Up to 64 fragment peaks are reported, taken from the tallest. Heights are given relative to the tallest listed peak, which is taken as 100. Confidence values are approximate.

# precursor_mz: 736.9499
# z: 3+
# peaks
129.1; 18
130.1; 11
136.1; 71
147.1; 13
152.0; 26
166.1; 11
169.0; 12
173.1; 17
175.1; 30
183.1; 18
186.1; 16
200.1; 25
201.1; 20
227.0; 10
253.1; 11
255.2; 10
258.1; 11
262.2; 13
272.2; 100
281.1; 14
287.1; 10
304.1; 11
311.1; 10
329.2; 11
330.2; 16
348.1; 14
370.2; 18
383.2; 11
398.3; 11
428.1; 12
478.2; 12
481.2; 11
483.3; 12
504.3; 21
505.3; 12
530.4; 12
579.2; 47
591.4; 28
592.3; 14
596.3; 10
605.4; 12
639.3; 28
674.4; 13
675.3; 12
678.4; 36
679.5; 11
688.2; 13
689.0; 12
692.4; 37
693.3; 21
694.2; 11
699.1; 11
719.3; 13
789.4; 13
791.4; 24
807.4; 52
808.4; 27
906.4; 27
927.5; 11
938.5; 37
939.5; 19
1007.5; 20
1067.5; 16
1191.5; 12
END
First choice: AQSNGSGNGSDS[Phospho]EMDTSSLER
Assignment confidence: 30%
Not ruled out: AQSNGSGNGS[Phospho]DSEMDTSSLER [25%]; AQSNGS[Phospho]GNGSDSEMDTSSLER [25%]; AQS[Phospho]NGSGNGSDSEMDTSSLER [25%]
Localization is not certain.
From protein: Rho GTPase-activating protein 35 (Arhgap35, Q91YM2)
Residues: 1125-1145
Observed mass: 2207.828 Da
Ions assigned, taking the likeliest candidate:
  175.1 y1+
  183.1 b2-NH3+
  200.1 b2+
  287.1 b3+
  304.1 y2+
  383.2 b4-H2O+
  504.3 y4+
  591.4 y5+
  592.3 y5+ M+1
  692.4 y6+
  693.3 y6+ M+1
  789.4 y7-H2O+
  807.4 y7+
  808.4 y7+ M+1
  938.5 y8+
  939.5 y8+ M+1
  1067.5 y9+

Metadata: The sample material stems from Mus musculus. Instrument: Orbitrap Fusion Lumos. MS2 resolution: low (0.5 m/z tolerance).